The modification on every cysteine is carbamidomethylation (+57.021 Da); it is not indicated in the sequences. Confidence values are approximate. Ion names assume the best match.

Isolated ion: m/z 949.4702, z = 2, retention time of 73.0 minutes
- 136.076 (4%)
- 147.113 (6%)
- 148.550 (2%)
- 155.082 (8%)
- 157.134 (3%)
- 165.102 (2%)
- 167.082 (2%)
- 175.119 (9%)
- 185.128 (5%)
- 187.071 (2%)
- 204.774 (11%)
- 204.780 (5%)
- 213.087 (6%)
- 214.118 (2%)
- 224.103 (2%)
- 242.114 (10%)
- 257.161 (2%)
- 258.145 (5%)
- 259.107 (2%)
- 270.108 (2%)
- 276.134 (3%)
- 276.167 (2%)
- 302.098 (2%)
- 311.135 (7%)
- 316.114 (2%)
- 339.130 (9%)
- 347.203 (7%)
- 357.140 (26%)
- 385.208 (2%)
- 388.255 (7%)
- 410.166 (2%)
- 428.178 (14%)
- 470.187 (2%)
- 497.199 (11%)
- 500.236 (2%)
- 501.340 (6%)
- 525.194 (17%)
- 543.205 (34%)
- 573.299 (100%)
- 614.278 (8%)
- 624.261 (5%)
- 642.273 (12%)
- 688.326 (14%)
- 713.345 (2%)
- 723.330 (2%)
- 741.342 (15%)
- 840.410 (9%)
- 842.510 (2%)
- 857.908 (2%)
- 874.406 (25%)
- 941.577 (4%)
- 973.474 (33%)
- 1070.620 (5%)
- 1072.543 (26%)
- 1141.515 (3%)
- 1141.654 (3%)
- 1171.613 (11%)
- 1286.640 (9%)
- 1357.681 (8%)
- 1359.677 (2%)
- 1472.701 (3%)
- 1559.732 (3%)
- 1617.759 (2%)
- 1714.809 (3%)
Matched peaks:
* 175.12 = y1
* 276.17 = y2
* 347.20 = y3
* 573.30 = y5
* 688.33 = y6
* 874.41 = y7
* 973.47 = y8
* 1072.54 = y9
* 1171.61 = y10
* 1286.64 = y11
* 1357.68 = y12
* 1472.70 = y13
* 1559.73 = y14
* 185.13 = b2
* 157.13 = a2
* 155.08 = internal PG
* 187.07 = internal DA
* 213.09 = internal DP
* 224.10 = internal PGS-H2O
* 242.11 = internal PGS
* 302.10 = internal DAD
* 357.14 = internal PGSD
* 385.21 = internal ADVV
* 428.18 = internal PGSDA
* 543.21 = internal PGSDAD
Peptide: IAPGSDADVVVWDPEATR (0.99)
Mods: none | Elemental formula: C83H128N22O29 | Calculated mass: 1896.9218 Da | Precursor mass error: +2.2 ppm | Intensity explained: 66% | Bonds covered: 14 of 17 | Residues whose order the peaks leave open: I1-A2, P3-G4, P14-E15

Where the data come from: Proteins were subjected to digestion with trypsin. The instrument was Q Exactive.